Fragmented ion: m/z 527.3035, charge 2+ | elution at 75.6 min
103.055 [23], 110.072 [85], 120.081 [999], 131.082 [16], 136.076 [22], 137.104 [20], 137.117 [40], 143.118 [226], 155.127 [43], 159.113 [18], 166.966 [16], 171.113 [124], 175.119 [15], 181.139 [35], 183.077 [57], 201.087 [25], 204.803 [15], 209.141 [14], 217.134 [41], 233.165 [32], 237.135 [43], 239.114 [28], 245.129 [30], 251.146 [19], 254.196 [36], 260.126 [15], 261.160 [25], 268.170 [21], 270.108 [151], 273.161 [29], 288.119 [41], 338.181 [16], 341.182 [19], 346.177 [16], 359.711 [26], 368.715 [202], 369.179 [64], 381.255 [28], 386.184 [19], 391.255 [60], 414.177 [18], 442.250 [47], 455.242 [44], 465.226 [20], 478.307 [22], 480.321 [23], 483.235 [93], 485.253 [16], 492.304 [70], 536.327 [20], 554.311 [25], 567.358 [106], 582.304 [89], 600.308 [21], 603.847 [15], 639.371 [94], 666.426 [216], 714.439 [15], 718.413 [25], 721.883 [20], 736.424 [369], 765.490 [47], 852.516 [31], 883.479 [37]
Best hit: GLFPFTHVK[+8.0142]
Conf.: 99%
Theoretical neutral mass: 1052.5899 Da | Precursor error: +2.5 ppm | Explained intensity: 69% | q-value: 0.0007 | From protein: Crk-like protein (CRKL, P46109) | Measured neutral mass: 1052.592 Da
Matched peaks:
mz,ion
110.072,imm(H)
120.081,imm(F)
137.117,y(1)-H2O
143.118,a(2)
155.127,y(1)
171.113,b(2)
209.141,internal-HV-CO
217.134,internal-FP-CO
233.165,internal-LF-CO
237.135,internal-HV
239.114,internal-TH
245.129,internal-FP
254.196,y(2)
261.160,internal-LF
338.181,internal-THV
346.177,internal-PFT
359.711,y(6)-H2O^2
368.715,y(6)^2
386.184,internal-FTH
391.255,y(3)
442.250,y(7)^2
483.235,internal-PFTH
485.253,internal-FTHV
492.304,y(4)
582.304,internal-PFTHV
639.371,y(5)
718.413,y(6)-H2O
736.424,y(6)

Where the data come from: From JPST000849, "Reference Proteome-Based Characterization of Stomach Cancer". The sample material stems from Homo sapiens. Recorded for this sample: strain: SNU-1; material: cells; health: stomach cancer; fraction: fraction 7. Cleavage enzyme: trypsin. Peptides were fragmented with HCD and the spectra were recorded on Q Exactive.